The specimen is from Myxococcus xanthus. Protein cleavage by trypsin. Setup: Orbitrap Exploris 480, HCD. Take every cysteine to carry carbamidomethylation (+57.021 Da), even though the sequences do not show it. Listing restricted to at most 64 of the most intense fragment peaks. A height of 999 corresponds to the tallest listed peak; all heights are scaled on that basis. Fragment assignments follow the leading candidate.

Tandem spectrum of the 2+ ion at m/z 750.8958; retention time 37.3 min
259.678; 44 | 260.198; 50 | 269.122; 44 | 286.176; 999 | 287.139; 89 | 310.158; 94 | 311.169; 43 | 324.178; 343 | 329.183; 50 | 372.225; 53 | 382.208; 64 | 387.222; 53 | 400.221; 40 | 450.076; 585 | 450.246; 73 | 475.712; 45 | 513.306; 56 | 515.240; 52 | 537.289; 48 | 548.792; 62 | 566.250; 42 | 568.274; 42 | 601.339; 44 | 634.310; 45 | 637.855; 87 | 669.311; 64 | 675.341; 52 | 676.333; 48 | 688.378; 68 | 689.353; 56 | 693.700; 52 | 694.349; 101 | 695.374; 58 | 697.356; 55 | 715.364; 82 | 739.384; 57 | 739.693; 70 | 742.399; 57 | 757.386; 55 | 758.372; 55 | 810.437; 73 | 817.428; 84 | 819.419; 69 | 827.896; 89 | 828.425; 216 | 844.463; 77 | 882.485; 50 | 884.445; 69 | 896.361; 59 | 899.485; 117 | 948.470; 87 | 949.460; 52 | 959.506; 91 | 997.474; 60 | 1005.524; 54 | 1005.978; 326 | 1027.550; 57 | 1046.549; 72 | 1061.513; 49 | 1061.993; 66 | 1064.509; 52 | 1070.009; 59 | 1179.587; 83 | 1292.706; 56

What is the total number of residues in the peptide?
The peptide has 16 residues.

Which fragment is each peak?
269.122: b4-H2O, 286.176: y3, 287.139: b4, 329.183: int. AGSL, 372.225: a5, 382.208: b5-H2O, 387.222: y4, 400.221: b5, 513.306: b6, 697.356: b8-H2O, 715.364: b8, 742.399: parent-NH3 2+, 810.437: b9-H2O, 884.445: y9-NH3, 899.485: b10, 1027.550: b11

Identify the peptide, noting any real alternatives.
* AAGSLLSDLAQSTPLG (prob. 99%)